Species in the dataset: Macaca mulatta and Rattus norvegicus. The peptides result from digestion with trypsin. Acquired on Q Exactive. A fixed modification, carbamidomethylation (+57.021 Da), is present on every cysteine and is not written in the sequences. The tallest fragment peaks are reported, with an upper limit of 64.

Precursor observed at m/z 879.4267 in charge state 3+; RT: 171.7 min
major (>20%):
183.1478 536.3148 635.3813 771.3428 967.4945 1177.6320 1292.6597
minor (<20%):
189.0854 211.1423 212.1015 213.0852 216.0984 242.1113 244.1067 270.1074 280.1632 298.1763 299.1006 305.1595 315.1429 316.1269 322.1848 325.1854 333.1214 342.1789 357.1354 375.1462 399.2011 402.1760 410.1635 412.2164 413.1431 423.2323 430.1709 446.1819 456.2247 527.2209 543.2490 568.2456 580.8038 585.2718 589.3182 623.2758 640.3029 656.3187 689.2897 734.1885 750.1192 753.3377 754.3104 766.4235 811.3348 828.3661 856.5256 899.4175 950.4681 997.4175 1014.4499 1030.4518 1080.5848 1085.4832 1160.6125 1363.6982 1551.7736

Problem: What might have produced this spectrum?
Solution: WENPLMGWASTADPLSNMVLTFR
Certainty: 99%

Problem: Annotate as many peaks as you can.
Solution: 183.1478 = internal-PL-CO, 189.0854 = internal-ST, 211.1423 = internal-PL, 212.1015 = internal-NP, 213.0852 = internal-DP, 244.1067 = internal-GW, 280.1632 = internal-PLS-H2O, 298.1763 = internal-PLS, 305.1595 = y2-NH3, 315.1429 = internal-GWA, 316.1269 = b2, 322.1848 = y2, 325.1854 = internal-NPL, 333.1214 = internal-SNM, 375.1462 = internal-MGW, 399.2011 = internal-PLMG, 402.1760 = a3, 412.2164 = internal-PLSN, 413.1431 = b3-NH3, 423.2323 = y3, 430.1709 = b3, 446.1819 = internal-MGWA, 456.2247 = internal-NPLM, 527.2209 = b4, 536.3148 = y4, 580.8038 = y10-NH3++, 589.3182 = y10++, 623.2758 = b5-NH3, 635.3813 = y5, 640.3029 = b5, 656.3187 = internal-PLMGWA, 753.3377 = b6-H2O, 754.3104 = b6-NH3, 766.4235 = y6, 771.3428 = b6, 811.3348 = b7-NH3, 828.3661 = b7, 950.4681 = y8-NH3, 967.4945 = y8, 997.4175 = b8-NH3, 1014.4499 = b8, 1080.5848 = y9, 1085.4832 = b9, 1160.6125 = y10-NH3, 1177.6320 = y10, 1292.6597 = y11, 1363.6982 = y12, 1551.7736 = y14

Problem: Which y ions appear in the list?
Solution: y2, y3, y4, y5, y6, y8, y9, y10, y11, y12 and y14.

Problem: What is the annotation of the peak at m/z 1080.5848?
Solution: m/z 1080.5848 is assigned as y9, that is, the last 9 residues (LSNMVLTFR), charge 1+.